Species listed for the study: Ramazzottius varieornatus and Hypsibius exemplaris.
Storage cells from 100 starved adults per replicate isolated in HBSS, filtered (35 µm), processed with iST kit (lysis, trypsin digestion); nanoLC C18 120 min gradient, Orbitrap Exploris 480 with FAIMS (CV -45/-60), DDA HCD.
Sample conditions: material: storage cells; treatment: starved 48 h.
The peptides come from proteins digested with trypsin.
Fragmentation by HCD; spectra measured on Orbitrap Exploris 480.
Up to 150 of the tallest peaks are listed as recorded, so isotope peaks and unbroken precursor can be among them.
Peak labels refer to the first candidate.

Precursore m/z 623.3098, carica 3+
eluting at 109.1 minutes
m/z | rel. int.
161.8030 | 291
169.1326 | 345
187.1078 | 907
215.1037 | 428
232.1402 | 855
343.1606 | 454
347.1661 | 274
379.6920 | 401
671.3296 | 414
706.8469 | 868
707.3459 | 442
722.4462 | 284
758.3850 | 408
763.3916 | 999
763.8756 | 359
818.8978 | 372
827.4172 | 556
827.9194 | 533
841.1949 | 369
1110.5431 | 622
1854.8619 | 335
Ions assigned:
- 232.1402: y2 +GR
- 347.1661: y3 +D
- 758.3850: y7
- 379.6920: y7(2+)
- 671.3296: y12(2+)
- 706.8469: y13(2+) +A
- 763.3916: y14(2+) +L
- 827.4172: y15(2+) +Q
- 215.1037: b2 +DV
- 343.1606: b3 +Q
- 1110.5431: b10
- 818.8978: y15-NH3(2+)
- 187.1078: a2
- 707.3459: y13(2+) 13C
- 827.9194: y15(2+) 13C
Ranked matches:
- DVQLALEFATPVNTDGR + a sodium ion in place of a proton (+21.982 Da) (site open) (0.40)
Precursor neutral mass: 1866.908 Da